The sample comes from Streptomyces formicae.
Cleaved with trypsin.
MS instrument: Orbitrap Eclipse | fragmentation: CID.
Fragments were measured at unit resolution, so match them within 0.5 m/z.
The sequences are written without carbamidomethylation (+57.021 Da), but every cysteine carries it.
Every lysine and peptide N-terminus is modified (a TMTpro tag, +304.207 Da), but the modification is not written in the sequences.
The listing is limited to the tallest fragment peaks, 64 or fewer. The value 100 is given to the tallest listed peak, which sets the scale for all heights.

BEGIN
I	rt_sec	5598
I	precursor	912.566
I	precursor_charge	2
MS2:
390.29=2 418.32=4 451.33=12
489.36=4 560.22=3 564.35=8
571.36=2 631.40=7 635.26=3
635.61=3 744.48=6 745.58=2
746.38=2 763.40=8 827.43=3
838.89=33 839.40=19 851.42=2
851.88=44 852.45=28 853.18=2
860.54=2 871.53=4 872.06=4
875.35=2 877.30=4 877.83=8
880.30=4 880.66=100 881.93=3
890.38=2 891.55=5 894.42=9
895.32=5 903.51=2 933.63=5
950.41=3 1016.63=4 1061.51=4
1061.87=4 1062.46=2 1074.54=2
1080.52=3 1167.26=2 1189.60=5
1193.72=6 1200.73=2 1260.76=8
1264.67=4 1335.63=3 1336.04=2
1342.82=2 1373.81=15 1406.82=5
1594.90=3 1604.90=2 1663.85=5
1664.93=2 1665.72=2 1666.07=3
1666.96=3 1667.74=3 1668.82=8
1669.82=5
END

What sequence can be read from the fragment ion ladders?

The precursor at m/z 912.566, charge 2+, has a neutral mass of 1823.117 Da.

y-ion ladder, read starting at the C-terminus, from H2O plus a proton (19.018):
y1 451.33: +432.31 = K(+304.21)
y2 564.35: +113.02 = L/I
y4 763.40: +199.05 = possibly A + Q
y6 933.63: +170.23 = possibly A + V, or G + L/I
y8 1193.72: +260.09 = possibly E + M, or F + L/I, or L/I + M(+15.99), or P + Y
y9 1264.67: +70.95 = A
y11 1406.82: +142.15 = possibly A + A
The last y ion falls 417.30 short of MH+, which corresponds to L/I with the terminal +304.21

In the b series, reading runs from the N-terminus and begins at a proton (1.007):
b1 418.32: +417.31 = L/I with the terminal +304.21
b2 489.36: +71.04 = A
b3 560.22: +70.86 = A
b4 631.40: +71.18 = A
b5 744.48: +113.08 = L/I
b6 891.55: +147.07 = possibly F, or M(+15.99)
b8 1061.51: +169.96 = possibly A + V, or G + L/I
b9 1189.60: +128.09 = Q
b10 1260.76: +71.16 = A
b11 1373.81: +113.05 = L/I
Gap from the last b ion to MH+ - H2O: 432.30 = K(+304.21)

From these steps alone: LAAAL[gap 147.07][gap 169.96]QALK. L stands for leucine or isoleucine, which have the same mass.

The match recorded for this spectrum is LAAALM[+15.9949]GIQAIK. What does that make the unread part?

M[+15.9949] accounts for the 147.07 gap (calc. 147.035).
GI accounts for the 169.96 gap (calc. 170.106).
Its calculated mass is 1823.120 Da, and the precursor gives 1823.117.

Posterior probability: 0.99
Annotated peaks: y1 = 451.33, y2 = 564.35, y4 = 763.40, y6 = 933.63, y8 = 1193.72, y9 = 1264.67, y11 = 1406.82, b1 = 418.32, b2 = 489.36, b3 = 560.22, b4 = 631.40, b5 = 744.48, b6 = 891.55, b8 = 1061.51, b9 = 1189.60, b10 = 1260.76, b11 = 1373.81, y4-NH3 = 746.38, a1 = 390.29